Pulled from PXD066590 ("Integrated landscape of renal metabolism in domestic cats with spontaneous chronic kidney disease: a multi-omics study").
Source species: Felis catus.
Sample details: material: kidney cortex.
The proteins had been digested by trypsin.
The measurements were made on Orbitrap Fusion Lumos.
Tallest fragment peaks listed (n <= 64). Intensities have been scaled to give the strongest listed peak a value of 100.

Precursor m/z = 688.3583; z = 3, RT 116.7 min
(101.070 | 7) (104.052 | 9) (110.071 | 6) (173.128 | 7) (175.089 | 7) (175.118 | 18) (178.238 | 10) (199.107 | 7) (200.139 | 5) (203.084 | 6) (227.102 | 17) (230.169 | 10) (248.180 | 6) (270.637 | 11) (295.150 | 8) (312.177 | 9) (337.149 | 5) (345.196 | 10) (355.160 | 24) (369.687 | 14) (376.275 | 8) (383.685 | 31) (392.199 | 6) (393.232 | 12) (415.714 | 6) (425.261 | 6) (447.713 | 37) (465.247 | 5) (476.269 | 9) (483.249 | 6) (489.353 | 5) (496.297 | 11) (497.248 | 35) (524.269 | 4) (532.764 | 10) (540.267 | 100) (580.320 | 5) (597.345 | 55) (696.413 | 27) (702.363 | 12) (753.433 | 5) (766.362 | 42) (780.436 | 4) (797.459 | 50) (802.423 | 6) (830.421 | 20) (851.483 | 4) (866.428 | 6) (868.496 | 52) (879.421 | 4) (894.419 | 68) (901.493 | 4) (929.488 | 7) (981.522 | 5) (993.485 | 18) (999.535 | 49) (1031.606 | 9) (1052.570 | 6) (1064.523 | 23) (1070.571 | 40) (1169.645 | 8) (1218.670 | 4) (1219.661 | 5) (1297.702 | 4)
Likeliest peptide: [+229.1629]-YM[+15.9949]PEQVAMATVTALHR (0.99)
Modifications: a TMT 6/10/11-plex tag on the N-terminus and oxidation on M2
Calculated mass: 2062.0543 Da
Mass error: -0.6 ppm
Bonds covered: 14 of 15
Protein: Fructose-bisphosphate aldolase (ALDOB, A0ABI7WN22)
Species: Felis catus
Neutral mass: 2062.053 Da
Order not fixed by the main ion series: P3-E4
Interpreted peaks: b2 (540.267) | b5 (894.419) | y5 (597.345) | y8 (868.496) | y7 (797.459) | y9 (999.535) | b4 (766.362) | y10 (1070.571) | y6 (696.413) | int PEQ (355.160) | b7 (1064.523) | b5-CH4SO (830.421) | y1 (175.118) | b6 (993.485) | int PE (227.102) | b1 (393.232) | b4-CH4SO (702.363) | y4 (496.297) | tag ion (230.169) | b2-CH4SO (476.269) | imm M (104.052) | y2 (312.177) | y11 (1169.645) | y2-NH3 (295.150) | imm Q (101.070) | int PE-CO (199.107) | int AM-CO (175.089) | b6-CH4SO (929.488) | a5 (866.428) | int AM (203.084) | y3 (425.261) | y10-H2O (1052.570) | imm H (110.071) | y9-H2O (981.522) | y5-NH3 (580.320) | int PEQ-H2O (337.149) | y12 (1297.702) | y7-NH3 (780.436)